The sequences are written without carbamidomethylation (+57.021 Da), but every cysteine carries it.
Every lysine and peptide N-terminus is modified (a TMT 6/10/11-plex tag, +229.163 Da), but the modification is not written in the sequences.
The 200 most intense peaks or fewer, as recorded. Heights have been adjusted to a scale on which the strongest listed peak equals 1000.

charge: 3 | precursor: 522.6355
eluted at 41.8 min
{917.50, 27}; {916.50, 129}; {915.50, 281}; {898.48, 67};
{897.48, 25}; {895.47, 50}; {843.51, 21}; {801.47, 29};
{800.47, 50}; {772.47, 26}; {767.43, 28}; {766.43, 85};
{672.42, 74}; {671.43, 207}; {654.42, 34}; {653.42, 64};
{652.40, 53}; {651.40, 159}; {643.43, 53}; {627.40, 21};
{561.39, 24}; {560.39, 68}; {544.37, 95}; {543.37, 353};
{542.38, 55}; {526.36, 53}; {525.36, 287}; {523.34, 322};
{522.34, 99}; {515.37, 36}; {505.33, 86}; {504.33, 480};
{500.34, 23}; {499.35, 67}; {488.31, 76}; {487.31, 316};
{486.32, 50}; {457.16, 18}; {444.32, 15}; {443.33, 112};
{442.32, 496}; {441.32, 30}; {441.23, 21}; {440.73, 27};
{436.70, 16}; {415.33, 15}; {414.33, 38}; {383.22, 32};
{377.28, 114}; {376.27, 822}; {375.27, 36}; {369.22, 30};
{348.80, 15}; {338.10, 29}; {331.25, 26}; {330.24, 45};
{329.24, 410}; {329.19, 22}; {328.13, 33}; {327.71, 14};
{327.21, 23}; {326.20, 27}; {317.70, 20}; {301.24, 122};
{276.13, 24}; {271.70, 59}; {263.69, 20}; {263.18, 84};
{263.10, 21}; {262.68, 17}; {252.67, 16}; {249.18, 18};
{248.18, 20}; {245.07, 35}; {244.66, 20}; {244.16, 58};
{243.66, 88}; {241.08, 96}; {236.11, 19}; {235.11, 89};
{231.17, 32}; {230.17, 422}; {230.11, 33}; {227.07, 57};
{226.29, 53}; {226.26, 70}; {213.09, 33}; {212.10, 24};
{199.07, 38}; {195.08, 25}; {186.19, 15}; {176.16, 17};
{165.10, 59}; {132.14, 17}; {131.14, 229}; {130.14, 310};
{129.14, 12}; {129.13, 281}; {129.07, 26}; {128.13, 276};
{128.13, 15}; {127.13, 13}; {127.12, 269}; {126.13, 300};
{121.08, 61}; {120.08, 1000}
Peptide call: VLTQEDFQK (prob. 0.99)
Modified residues: only the fixed ones; Theoretical neutral mass: 1564.8867 Da; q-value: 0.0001
Interpreted peaks:
120.08	immonium F
121.08	immonium F iso1
126.13	tag reporter
127.12	tag reporter
127.13	tag reporter
128.13	tag reporter
128.13	tag reporter
129.13	tag reporter
129.14	tag reporter
130.14	tag reporter
131.14	tag reporter
132.14	tag reporter iso1
212.10	int(TQ-H2O)
227.07	int(ED-H2O)
230.11	int(TQ)
230.17	whole tag
231.17	whole tag iso1
235.11	int(DF-CO)
236.11	int(DF-CO) iso1
244.16	y2-NH3^2
244.66	y2-NH3^2 iso1
245.07	int(ED)
252.67	y2^2
263.10	int(DF)
276.13	int(FQ)
301.24	a1
326.20	y3^2
329.24	b1
330.24	b1 iso1
376.27	y1
377.28	y1 iso1
414.33	a2
415.33	a2 iso1
442.32	b2
443.33	b2 iso1
486.32	y2-H2O
487.31	y2-NH3
488.31	y2-NH3 iso1
504.33	y2
515.37	a3
525.36	b3-H2O
526.36	b3-H2O iso1
543.37	b3
544.37	b3 iso1
643.43	a4
651.40	y3
652.40	y3 iso1
653.42	b4-H2O
654.42	b4-H2O iso1
671.43	b4
672.42	b4 iso1
766.43	y4
767.43	y4 iso1
772.47	a5
800.47	b5
801.47	b5 iso1
895.47	y5
898.48	b6-NH3
915.50	b6
916.50	b6 iso1
917.50	b6 iso2

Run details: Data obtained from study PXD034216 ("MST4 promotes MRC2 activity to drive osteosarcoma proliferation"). Sample species: Homo sapiens. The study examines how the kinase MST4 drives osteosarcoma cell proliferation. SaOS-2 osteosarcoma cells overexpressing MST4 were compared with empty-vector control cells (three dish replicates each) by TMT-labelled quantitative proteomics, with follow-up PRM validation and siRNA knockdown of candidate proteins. Experimental condition: strain: SaOS-2; material: osteosarcoma cells; tmt mix: MST4 overexpression and empty vector control, three replicates each. The proteins had been digested by trypsin. Fragmentation was carried out by HCD, with Orbitrap Fusion as the instrument.